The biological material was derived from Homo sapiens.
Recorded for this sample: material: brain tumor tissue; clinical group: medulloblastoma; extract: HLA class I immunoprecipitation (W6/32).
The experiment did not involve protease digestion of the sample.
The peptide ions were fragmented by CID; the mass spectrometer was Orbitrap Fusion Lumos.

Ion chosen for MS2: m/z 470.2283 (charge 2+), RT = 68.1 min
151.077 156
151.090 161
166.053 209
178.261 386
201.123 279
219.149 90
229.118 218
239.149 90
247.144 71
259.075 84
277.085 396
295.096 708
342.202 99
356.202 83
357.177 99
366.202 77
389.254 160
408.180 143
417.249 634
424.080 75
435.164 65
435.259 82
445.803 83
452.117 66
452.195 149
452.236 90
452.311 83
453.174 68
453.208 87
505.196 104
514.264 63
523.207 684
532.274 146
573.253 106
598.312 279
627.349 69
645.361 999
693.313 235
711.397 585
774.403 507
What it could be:
1) FVGLDIEM[Oxidation], 99%
Modified residues: oxidation on M8; Theoretical neutral mass: 938.4419 Da; Error: +0.1 ppm; Matched intensity: 66%; Bond coverage: 5 of 7; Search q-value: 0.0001; Protein match: Aspartate--tRNA ligase, cytoplasmic (DARS1, P14868); Protein's organism: Homo sapiens; Observed mass: 938.442 Da; Stretches of unproven order: F1-V2, G3-L4
Peaks accounted for: y1 at 166.053 | y2 at 295.096 | y3 at 408.180 | y4 at 523.207 | y6 at 693.313 | b2 at 247.144 | b4 at 417.249 | b5 at 532.274 | b6 at 645.361 | b7 at 774.403 | y2-H2O at 277.085 | y4-H2O at 505.196 | b5-H2O at 514.264 | b6-H2O at 627.349 | a2 at 219.149 | a4 at 389.254 | internal LD-CO at 201.123 | internal LD at 229.118 | internal LDI at 342.202